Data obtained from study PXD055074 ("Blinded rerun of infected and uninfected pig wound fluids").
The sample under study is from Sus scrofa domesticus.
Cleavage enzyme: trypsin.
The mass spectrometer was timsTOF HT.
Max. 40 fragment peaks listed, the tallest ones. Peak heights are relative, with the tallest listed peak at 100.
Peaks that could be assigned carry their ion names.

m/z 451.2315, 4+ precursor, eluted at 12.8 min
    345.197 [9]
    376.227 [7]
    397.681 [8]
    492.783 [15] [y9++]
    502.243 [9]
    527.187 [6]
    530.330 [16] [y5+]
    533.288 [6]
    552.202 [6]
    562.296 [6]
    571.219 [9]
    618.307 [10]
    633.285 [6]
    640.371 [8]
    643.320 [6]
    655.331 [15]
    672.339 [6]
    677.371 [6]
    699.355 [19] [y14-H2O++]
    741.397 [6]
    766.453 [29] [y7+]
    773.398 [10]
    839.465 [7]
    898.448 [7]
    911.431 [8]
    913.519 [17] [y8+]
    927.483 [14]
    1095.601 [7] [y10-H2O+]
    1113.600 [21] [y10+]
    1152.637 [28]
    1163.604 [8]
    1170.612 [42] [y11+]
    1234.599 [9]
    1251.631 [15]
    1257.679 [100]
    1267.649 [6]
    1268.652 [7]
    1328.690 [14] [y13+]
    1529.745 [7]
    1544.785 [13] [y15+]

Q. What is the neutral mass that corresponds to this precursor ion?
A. 1800.897 Da, where the mass equals 4 times (m/z − 1.00728).

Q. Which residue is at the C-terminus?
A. Lysine, written K.

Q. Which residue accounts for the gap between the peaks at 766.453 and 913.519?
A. The difference is 147.066, which corresponds to phenylalanine (F), residue mass 147.068.

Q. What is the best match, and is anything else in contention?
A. ASVESASGEAFHVGKTPK [99%]

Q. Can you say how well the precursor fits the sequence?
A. Referenced to the computed m/z of 451.2324, the error is -2.1 ppm.

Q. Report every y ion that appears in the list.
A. y5, y7, y8, y9, y10, y11, y13 and y15.

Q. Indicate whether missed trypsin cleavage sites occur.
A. 1, located after K15.

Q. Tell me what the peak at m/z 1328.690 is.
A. The signal at m/z 1328.690 corresponds to y13+, namely the last 13 residues (ASGEAFHVGKTPK), charge 1+.